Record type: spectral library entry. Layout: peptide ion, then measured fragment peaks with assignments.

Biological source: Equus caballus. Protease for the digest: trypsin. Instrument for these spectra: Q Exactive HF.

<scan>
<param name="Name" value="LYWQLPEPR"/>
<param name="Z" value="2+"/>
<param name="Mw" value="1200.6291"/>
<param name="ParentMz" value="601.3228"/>
<mz>159.092 272.172 136.076 498.267 925.488 249.160 739.408 611.350 315.145 255.145 170.060 298.118 303.554 722.384 175.119 132.081 204.113 322.155 277.155 130.065 187.087 191.081 481.241 1088.533 242.150 922.652 1170.275 183.150 140.082 214.155 200.199 212.139 880.464 699.338 306.731 147.085 170.067 146.968 463.231 704.379 144.807 383.543 170.583 298.849 152.703 158.093 143.591</mz>
<RelativeIntensity>100 91 89 55 43 37 34 30 27 27 19 19 18 18 14 12 12 11 11 10 9 5 4 4 3 3 3 3 3 3 3 3 3 3 2 2 2 2 2 2 2 2 2 2 2 2 2</RelativeIntensity>
<label>"immonium W" "y2" "immonium Y" "y4" "y7" "a2" "y6" "y5" "int WQ" "y2-NH3" "" "" "" "y6-NH3" "y1" "" "" "" "b2" "" "" "" "y4-NH3" "" "int QL" "" "" "" "" "int QL-CO" "" "" "" "" "" "" "" "" "b3" "b5" "" "" "" "" "" "y1-NH3" ""</label>
</scan>
Match confidence: 0.99

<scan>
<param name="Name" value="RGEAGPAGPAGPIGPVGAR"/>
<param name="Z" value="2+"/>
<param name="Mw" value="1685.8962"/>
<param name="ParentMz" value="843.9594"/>
<mz>175.119 921.451 196.088 303.557 1103.601 835.443 343.173 1188.608 1131.589 155.082 539.295 196.077 1048.590 286.152 157.109 696.343 158.093 1530.795 1344.735 169.134 991.569 639.323 315.178 864.429 1216.679 1273.694 823.479 482.273 556.322 326.146 1384.730 611.326 523.804 1356.739 303.178 1485.792 254.150 226.120 499.300 615.773 471.231 246.774 197.103 1086.567 660.991 325.187 1491.178 1298.067 949.146 382.209 386.215 766.456 224.100 176.230 130.098 503.471 246.541 160.813</mz>
<RelativeIntensity>100 65 62 54 53 50 46 46 44 39 38 36 36 35 33 32 32 31 27 18 18 15 15 14 14 14 13 13 13 13 12 12 11 11 11 10 10 10 10 10 9 9 9 9 9 9 9 8 8 8 8 8 8 8 8 7 7 7</RelativeIntensity>
<label>"y1" "b11" "" "" "a13" "parent-NH3++" "b3" "b14" "b13" "int GP" "y6-NH3" "" "y12" "y3-NH3" "y1-H2O" "b8" "y1-NH3" "y18" "y16" "" "y11" "b7" "a3" "b10" "y14" "y15" "y9" "y5-NH3" "y6" "b3-NH3" "b16" "a7" "" "a16" "y3" "" "int GPV" "int AGP" "y5" "" "b5" "" "b2-NH3" "" "" "int GPIG" "" "" "" "" "" "y8" "" "" "" "" "" ""</label>
</scan>
Match confidence: 0.99